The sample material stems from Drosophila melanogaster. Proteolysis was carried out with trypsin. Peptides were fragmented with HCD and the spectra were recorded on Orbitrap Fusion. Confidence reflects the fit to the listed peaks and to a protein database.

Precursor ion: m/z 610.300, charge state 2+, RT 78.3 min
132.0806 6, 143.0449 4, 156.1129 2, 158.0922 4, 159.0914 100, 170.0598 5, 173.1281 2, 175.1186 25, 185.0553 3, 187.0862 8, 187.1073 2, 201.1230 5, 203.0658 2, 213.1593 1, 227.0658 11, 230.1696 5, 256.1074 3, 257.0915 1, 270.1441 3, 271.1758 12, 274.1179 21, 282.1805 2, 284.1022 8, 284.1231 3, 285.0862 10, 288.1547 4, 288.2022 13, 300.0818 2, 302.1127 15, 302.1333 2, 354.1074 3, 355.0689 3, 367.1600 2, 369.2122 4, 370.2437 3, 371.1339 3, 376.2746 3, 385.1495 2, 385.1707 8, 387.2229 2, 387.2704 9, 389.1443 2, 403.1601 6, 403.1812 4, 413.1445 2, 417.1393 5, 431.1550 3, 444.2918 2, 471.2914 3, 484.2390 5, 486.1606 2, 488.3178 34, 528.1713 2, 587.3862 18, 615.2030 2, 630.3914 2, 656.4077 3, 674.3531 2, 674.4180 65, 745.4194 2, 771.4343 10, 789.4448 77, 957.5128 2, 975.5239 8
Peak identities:
ion	m/z
y1	175.1186
y2	288.2022
y3	387.2704
y4	488.3178
y5	587.3862
y6	674.4180
y7	789.4448
y8	975.5239
b3	431.1550
y1-NH3	158.0922
y2-NH3	271.1758
y3-NH3	370.2437
y4-NH3	471.2914
y6-H2O	656.4077
y7-H2O	771.4343
y8-H2O	957.5128
b2-H2O	227.0658
b3-H2O	413.1445
b4-H2O	528.1713
b5-H2O	615.2030
a3	403.1601
internal VT-CO	173.1281
internal DS-H2O	185.0553
internal SV	187.1073
internal VT	201.1230
internal DS	203.0658
internal VL	213.1593
internal SVT-H2O	270.1441
internal DW-CO	274.1179
internal DSV-H2O	284.1231
internal SVT	288.1547
internal DW	302.1127
internal DSV	302.1333
internal WDS-H2O	371.1339
internal SVTV	387.2229
internal WDS	389.1443
internal DSVT	403.1812
internal DWD	417.1393
immonium W	159.0914
ID: [Acetyl]-SDWDSVTVLR
Estimated probability: 99%
Modifications: acetylation on the N-terminus | Monoisotopic mass: 1218.5881 Da | Share of listed intensity explained: 84% | Bond coverage: 8 of 9 | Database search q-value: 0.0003 | Precursor neutral mass: 1218.585 Da